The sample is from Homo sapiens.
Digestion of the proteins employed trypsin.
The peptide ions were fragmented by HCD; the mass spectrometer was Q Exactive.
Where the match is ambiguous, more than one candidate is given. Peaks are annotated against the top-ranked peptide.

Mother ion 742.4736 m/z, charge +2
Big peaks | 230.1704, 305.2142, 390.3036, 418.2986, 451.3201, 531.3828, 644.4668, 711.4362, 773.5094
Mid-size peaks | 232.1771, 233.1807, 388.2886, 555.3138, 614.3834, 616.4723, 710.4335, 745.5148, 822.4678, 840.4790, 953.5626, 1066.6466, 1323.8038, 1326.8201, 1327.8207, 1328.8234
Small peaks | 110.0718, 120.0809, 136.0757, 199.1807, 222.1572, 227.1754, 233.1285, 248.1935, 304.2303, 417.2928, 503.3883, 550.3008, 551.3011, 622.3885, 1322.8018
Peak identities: y1 +K(+304.21) = 451.3201 | y2 +Y = 614.3834 | y3 +P = 711.4362 | y4 +E = 840.4790 | y5 +L = 953.5626 | y6 +L = 1066.6466 | b1 +(+304.21)-L = 418.2986 | b2 +L = 531.3828 | b3 +L = 644.4668 | b4 +E = 773.5094 | y4-18 = 822.4678 | a1 = 390.3036 | a2 = 503.3883 | a3 = 616.4723 | a4 = 745.5148 | LL-28 internal = 199.1807 | LL internal = 227.1754 | imm Y = 136.0757 | intact tag = 305.2142
Shortlist: {"(+304.21)-LLLEPYK(+304.21)": 0.98}
Molecular formula: C59[13C]14H120N10[15N]4O17
Mass error: +1.3 ppm
Backbone bonds with an ion: 6 of 6
Precursor neutral mass: 1482.933 Da